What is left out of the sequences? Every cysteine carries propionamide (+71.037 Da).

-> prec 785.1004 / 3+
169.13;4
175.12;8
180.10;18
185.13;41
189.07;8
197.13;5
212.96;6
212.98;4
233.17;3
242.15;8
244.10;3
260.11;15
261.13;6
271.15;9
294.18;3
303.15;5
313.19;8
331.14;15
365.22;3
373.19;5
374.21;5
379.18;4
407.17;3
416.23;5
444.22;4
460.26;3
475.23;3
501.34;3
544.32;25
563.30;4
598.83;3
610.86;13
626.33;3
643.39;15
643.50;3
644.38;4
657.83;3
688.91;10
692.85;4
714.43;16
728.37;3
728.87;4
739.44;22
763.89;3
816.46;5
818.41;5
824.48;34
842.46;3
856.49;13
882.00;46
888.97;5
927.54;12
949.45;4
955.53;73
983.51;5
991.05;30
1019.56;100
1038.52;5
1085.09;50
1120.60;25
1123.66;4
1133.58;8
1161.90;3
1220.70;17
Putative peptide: IAMGAFDK(+42.01)TRPPVAAAAVGLAQR 0.90
PTMs: acetylation on K8; Precursor mass error: +2.4 ppm; Bonds covered: 18 of 22; From protein: Medium-chain specific acyl-CoA dehydrogenase, mitochondrial (ACADM, Q3SZB4); Organism: Bos taurus; Order not fixed by the main ion series: P12-V13, G19-L20, A21-Q22
Peak annotations: {"int. PV-CO": 169.13, "y(1)+": 175.12, "b(2)+": 185.13, "int. MG": 189.07, "int. PV": 197.13, "int. VAA": 242.15, "int. AMG": 260.11, "int. PPV": 294.18, "int. LAQ": 313.19, "int. AMGA": 331.14, "int. PPVA": 365.22, "b(4)+": 373.19, "y(3)+": 374.21, "int. MGAF": 407.17, "b(5)+": 444.22, "y(5)+": 544.32, "y(13)++": 610.86, "y(6)+": 643.39, "y(14)++": 688.91, "y(7)+": 714.43, "y(15)++": 739.44, "y(16)++": 824.48, "y(9)+": 856.49, "y(17)++": 882.00, "y(10)+": 927.54, "y(18)++": 955.53, "y(19)++": 991.05, "y(20)++": 1019.56, "y(21)++": 1085.09, "y(22)++": 1120.60, "y(12)+": 1123.66, "b(10)+": 1133.58, "y(13)+": 1220.70}

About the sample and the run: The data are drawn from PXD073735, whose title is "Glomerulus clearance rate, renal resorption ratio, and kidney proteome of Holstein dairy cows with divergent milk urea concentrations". Taxon: Bos taurus. Protease used: trypsin. Acquisition was done on Q Exactive HF.